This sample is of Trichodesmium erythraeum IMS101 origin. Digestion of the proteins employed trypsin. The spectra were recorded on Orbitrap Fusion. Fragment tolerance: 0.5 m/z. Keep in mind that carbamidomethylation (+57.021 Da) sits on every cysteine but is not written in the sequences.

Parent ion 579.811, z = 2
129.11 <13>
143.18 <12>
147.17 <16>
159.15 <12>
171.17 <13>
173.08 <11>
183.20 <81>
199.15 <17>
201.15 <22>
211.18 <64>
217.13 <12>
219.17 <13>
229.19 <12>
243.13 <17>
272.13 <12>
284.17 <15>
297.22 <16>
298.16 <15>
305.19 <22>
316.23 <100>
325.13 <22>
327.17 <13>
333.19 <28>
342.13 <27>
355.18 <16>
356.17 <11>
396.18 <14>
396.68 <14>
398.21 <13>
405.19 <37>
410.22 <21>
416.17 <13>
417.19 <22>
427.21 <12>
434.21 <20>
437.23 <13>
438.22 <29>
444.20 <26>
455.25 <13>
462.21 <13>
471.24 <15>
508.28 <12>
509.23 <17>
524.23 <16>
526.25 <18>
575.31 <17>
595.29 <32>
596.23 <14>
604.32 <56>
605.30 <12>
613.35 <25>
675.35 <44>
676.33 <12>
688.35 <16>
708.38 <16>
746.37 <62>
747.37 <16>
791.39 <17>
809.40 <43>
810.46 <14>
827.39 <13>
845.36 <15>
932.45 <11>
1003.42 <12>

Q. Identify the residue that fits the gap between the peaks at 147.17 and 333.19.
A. Peak-to-peak difference 186.02; matches tryptophan (W), residue mass 186.08.

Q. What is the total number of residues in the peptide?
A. It has 9 residues.

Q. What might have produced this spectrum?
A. LDNQLIEWK
Est. probability: 0.99

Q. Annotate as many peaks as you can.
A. y1-H2O (129.11), y1 (147.17), imm(W) (159.15), a2 (201.15), b2-H2O (211.18), b2 (229.19), b3-H2O (325.13), y2 (333.19), y3-H2O (444.20), y3 (462.21), b4 (471.24), y4 (575.31), y5 (688.35), b7-NH3 (809.40), b7-NH3 M+1 (810.46)